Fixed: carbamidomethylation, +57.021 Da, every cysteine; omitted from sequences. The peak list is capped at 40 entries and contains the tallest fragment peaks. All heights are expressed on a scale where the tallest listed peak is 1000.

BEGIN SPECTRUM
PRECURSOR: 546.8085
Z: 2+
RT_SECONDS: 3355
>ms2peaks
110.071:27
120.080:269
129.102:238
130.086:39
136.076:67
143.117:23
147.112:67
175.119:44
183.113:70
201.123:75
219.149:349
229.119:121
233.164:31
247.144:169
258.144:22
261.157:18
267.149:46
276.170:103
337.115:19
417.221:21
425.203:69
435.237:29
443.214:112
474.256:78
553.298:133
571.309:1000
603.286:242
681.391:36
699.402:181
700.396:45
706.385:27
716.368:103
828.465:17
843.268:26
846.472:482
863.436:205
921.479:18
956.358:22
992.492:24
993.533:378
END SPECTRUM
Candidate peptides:
- VFFKPPTEK (confidence 99%)
Mods: none
Formula: C54H81N11O13
Monoisotopic mass: 1091.6015 Da
Share of listed intensity explained: 74%
Backbone bonds with an ion: 6 of 8
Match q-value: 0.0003
From protein: Cytochrome c domain-containing protein (g.21650, A0A1B6GMI2)
Residues: 184-192
Measured neutral mass: 1091.602 Da
Identified fragments: 120.08: Imm-F, 129.10: y1-H2O, 130.09: y1-NH3, 147.11: y1, 219.15: a2, 229.12: y4-NH3++, 247.14: b2, 258.14: y2-H2O, 276.17: FK internal, 425.20: PPTE internal, 474.26: y4, 553.30: y5-H2O, 571.31: y5, 681.39: y6-H2O, 699.40: y6, 828.47: y7-H2O, 846.47: y7, 993.53: y8

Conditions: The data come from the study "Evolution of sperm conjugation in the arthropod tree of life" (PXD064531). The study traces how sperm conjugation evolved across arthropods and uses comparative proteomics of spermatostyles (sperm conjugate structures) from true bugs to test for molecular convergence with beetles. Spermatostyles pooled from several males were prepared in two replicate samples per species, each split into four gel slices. Sample conditions: organism: Cuerna striata; material: spermatostyles (pooled from several males); extract: SDS-PAGE gel slice, in-gel tryptic digest; fraction: gel slice 3. Digestion enzyme: trypsin. Mass spectrometer: Orbitrap Fusion Lumos.